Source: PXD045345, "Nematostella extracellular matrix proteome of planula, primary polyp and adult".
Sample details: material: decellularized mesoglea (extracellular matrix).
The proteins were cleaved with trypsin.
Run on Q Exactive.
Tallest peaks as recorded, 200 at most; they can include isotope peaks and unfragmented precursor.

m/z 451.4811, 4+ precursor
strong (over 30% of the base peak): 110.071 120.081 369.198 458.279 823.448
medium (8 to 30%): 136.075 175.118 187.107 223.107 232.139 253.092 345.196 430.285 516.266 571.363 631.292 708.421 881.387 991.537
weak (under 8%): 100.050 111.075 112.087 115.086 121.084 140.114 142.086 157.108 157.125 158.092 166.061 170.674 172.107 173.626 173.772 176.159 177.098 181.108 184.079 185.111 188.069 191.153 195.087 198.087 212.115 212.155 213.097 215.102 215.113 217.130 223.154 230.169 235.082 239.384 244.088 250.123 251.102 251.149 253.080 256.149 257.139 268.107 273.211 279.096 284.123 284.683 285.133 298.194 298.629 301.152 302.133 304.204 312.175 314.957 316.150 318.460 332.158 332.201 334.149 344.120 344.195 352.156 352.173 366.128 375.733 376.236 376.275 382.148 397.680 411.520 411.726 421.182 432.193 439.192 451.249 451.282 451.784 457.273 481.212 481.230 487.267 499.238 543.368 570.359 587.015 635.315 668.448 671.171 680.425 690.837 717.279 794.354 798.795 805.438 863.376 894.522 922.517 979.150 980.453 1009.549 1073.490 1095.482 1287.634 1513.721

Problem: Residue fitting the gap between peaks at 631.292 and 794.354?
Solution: Here the gap is 163.062, a match for tyrosine (Y) with its residue mass of 163.063.

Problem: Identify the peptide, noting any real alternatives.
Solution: [TMT6plex]-DLIHDVSYDFHGR
Confidence: 0.99

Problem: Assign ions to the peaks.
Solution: 110.071 is Imm-H, 369.198 is y3, 823.448 is b5, 120.081 is Imm-F, 458.279 is b2, 571.363 is b3, 516.266 is y4, 232.139 is y2, 136.075 is Imm-Y, 345.196 is b1, 187.107 is int VS, 708.421 is b4, 881.387 is y7, 253.092 is int HD, 631.292 is y5, 175.118 is y1, 223.107 is int SY-CO, 991.537 is b7-H2O, 430.285 is a2, 543.368 is a3, 894.522 is a6, 215.102 is int DV, 1009.549 is b7, 922.517 is b6, 285.133 is int FH, 230.169 is intact tag, 1287.634 is b9, 794.354 is y6, 680.425 is a4, 215.113 is y2-NH3, 111.075 is Imm-H isotope, 158.092 is y1-NH3, 257.139 is int FH-CO, 251.102 is int SY, 366.128 is int SYD, 302.133 is int DVS, 316.150 is y5 2+, 397.680 is y6 2+, 439.192 is int HDVS, 863.376 is y7-H2O, 195.087 is int HG, 279.096 is int YD, 284.123 is int DVS-H2O, 121.084 is Imm-F isotope, 411.520 is y10 3+, 1095.482 is y9, 980.453 is y8, 635.315 is b9-H2O 2+, 352.173 is y3-NH3, 112.087 is Imm-R-NH3, 157.108 is y1-H2O, 499.238 is y4-NH3, 432.193 is y7-H2O 2+, 250.123 is y4-NH3 2+, 251.149 is int IH, 805.438 is b5-H2O, 223.154 is int IH-CO

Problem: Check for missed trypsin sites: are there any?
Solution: It has none.